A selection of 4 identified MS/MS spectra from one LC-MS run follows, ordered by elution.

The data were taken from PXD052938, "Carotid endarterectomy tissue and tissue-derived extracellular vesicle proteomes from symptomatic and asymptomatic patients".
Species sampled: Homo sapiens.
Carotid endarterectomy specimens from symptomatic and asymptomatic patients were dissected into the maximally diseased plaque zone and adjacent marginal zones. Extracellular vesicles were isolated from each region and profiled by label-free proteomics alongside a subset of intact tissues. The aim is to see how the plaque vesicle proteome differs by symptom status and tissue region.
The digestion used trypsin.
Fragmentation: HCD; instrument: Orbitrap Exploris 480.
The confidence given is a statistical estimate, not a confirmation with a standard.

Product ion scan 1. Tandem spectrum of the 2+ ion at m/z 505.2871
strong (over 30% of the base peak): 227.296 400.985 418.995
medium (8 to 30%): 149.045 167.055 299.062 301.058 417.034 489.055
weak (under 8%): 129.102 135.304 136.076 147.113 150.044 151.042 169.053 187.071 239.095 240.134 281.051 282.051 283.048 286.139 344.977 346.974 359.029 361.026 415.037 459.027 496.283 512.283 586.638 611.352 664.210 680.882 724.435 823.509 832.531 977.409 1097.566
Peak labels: 147.113 (y1); 512.283 (y4); 611.352 (y5); 724.435 (y6); 823.509 (y7); 187.071 (b2); 286.139 (b3); 129.102 (y1-18); 496.283 (p-18(2+))
Interpretation: EGVLVEHVK
Reliability: 90%
Alternative assignments: n/a
Modified residues: none
Chemical formula: C45H76N12O14
Theoretical neutral mass: 1008.5604 Da
Error: -0.7 ppm
Observed mass: 1008.560 Da
Order not fixed by the main ion series: E1-G2, E6-V8

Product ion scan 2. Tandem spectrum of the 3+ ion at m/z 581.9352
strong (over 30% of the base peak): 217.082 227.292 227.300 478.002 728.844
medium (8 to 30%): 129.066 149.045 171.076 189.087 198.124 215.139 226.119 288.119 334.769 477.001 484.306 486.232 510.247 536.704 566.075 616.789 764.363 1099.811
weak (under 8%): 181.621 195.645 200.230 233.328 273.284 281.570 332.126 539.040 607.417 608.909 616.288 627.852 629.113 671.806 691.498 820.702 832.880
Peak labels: 510.247 (y8(2+)); 616.288 (y10(2+)); 728.844 (y12(2+)); 486.232 (y12(3+)); 764.363 (y13(2+)); 217.082 (b2); 288.119 (b3); 671.806 (y11-17(2+)); 189.087 (a2)
Interpretation: TDAPQPDVKEEEEEK
Reliability: 90%
Alternative assignments: n/a
Modified residues: none
Chemical formula: C72H114N18O32
Theoretical neutral mass: 1742.7847 Da
Error: -0.5 ppm
Observed mass: 1742.784 Da
Order not fixed by the main ion series: T1-D2, P4-Q5, P6-D7, V8-K15

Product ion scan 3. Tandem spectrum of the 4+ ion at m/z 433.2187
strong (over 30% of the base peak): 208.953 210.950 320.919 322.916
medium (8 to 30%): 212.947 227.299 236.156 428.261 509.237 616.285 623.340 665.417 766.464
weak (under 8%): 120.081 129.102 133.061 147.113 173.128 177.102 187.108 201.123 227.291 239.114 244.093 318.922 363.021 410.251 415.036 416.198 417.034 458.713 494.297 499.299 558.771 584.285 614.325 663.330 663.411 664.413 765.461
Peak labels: 147.113 (y1); 458.713 (y7(2+)); 509.237 (y8(2+)); 558.771 (y9(2+)); 616.285 (y10(2+)); 428.261 (b4); 499.299 (b5); 614.325 (b6); 129.102 (y1-18); 584.285 (y10-64(2+)); 410.251 (b4-18)
Interpretation: LRGTADVTHDLQEM(+15.99)K
Reliability: 90%
Alternative assignments: n/a
Modified residues: oxidation on M14
Chemical formula: C71H120N22O26S
Theoretical neutral mass: 1728.8465 Da
Error: -0.5 ppm
Observed mass: 1728.846 Da
Order not fixed by the main ion series: L1-T4, H9-M14

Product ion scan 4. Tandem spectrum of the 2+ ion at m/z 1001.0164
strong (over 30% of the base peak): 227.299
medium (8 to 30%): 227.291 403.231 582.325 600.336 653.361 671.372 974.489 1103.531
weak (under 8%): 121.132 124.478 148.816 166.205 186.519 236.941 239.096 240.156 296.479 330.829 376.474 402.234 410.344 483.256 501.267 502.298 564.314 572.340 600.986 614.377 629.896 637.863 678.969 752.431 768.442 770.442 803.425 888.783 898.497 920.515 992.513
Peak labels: 403.231 (y3); 502.298 (y4); 803.425 (y7); 974.489 (y9); 1103.531 (y10); 501.267 (b6); 600.336 (b7); 671.372 (b8); 770.442 (b9); 898.497 (b10); 483.256 (b6-18); 582.325 (b7-18); 653.361 (b8-18); 752.431 (b9-18); 572.340 (a7)
Interpretation: GTGLTAVAVQEGNSDVVEVR
Reliability: 90%
Alternative assignments: n/a
Modified residues: none
Chemical formula: C83H141N25O32
Theoretical neutral mass: 2000.0174 Da
Error: +0.4 ppm
Observed mass: 2000.018 Da
Order not fixed by the main ion series: G1-A6, G12-N13, S14-V16, E18-R20